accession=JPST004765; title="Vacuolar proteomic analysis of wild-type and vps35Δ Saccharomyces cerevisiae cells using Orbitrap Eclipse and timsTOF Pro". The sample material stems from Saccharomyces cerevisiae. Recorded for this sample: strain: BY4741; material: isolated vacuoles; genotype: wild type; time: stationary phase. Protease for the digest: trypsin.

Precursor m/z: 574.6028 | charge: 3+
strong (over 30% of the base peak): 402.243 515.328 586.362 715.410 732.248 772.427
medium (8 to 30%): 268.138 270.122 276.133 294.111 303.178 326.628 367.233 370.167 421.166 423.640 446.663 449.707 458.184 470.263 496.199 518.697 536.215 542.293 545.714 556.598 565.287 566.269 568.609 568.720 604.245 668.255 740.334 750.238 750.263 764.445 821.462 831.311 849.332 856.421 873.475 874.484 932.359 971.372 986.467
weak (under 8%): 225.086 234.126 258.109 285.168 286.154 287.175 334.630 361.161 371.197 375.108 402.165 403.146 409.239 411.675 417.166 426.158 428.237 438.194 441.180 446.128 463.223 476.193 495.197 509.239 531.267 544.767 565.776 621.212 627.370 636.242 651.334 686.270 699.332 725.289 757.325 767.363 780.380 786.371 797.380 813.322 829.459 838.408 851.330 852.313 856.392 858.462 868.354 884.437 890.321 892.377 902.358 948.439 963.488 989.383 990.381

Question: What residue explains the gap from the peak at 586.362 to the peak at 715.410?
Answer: They sit 129.048 apart, and that matches glutamate (E) (residue mass 129.043).

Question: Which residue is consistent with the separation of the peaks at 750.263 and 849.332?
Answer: It works out to 99.069, which fits valine (V) (residue mass 99.068).

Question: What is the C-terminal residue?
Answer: It is arginine (R).

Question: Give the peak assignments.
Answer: y2+ +QR = 303.178; y3+ +V = 402.243; y4+ +L = 515.328; y5+ +A = 586.362; y6+ +E = 715.410; y7+ +G = 772.427; y8+ +T = 873.475; b6+ = 750.263; b7+ +V = 849.332; b10++ +TGE = 568.720; b11++ +A = 604.245; y2-H2O+ = 285.168; y2-NH3+ = 286.154; y8-H2O++ = 428.237; b6-H2O+ = 732.248; b7-H2O+ = 831.311; b8-H2O+ = 932.359; b9-H2O+ = 989.383; b9-NH3+ = 990.381; b9-H2O++ = 495.197; precursor-H2O+++ = 568.609; internal-GEA = 258.109

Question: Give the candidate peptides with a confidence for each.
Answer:
#1 EDM(ox)KDDVTGEALVQR (confidence 0.99)

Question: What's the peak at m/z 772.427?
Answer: That's y7+ at m/z 772.427, in other words the last 7 residues (GEALVQR), charge 1+.

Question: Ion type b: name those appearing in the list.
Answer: b6, b7, b10 and b11.

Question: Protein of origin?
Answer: Adenylate kinase (ADK1, P07170), residues 153 to 167.